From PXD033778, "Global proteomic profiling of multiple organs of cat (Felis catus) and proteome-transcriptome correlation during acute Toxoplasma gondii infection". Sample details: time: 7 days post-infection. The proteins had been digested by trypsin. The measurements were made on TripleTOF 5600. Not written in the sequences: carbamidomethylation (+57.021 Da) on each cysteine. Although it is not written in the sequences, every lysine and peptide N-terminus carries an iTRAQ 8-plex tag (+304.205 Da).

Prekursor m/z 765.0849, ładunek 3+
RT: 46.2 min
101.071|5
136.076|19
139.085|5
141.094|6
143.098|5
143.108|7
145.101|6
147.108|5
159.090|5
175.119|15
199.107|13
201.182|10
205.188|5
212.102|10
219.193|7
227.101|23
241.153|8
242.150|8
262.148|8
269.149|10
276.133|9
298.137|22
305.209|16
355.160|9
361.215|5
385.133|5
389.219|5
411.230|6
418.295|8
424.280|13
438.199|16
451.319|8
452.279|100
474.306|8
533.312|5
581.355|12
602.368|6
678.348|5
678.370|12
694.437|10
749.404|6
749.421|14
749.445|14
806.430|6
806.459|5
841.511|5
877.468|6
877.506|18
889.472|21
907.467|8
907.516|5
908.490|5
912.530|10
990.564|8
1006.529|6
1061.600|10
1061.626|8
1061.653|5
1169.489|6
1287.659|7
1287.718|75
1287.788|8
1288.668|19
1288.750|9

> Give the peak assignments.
{"175.119": "y1", "262.148": "y2", "361.215": "y3", "474.306": "y4", "602.368": "y5", "749.421": "y6", "877.506": "y7", "990.564": "y8", "1061.600": "y9", "1287.718": "y11", "452.279": "b1", "678.370": "b3", "806.430": "b4", "907.467": "b5", "1006.529": "b6", "889.472": "b5-H2O", "424.280": "a1", "199.107": "int. PE-CO", "227.101": "int. PE", "242.150": "int. LQ", "276.133": "int. QF", "298.137": "int. PEA", "355.160": "int. PEQ", "101.071": "Imm-Q", "305.209": "tag ion"}

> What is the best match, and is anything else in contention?
FPEQTVPEALQFQLVSR (very high)

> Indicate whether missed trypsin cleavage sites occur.
Missed sites: 0.

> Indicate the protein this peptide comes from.
2'-5' oligoadenylate synthase (OAS3, A0ABI7XW00), residues 519 to 535.

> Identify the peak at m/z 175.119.
The signal at m/z 175.119 is annotated y1: the last residue (R), charge 1+.

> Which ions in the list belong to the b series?
b1, b3, b4, b5 and b6.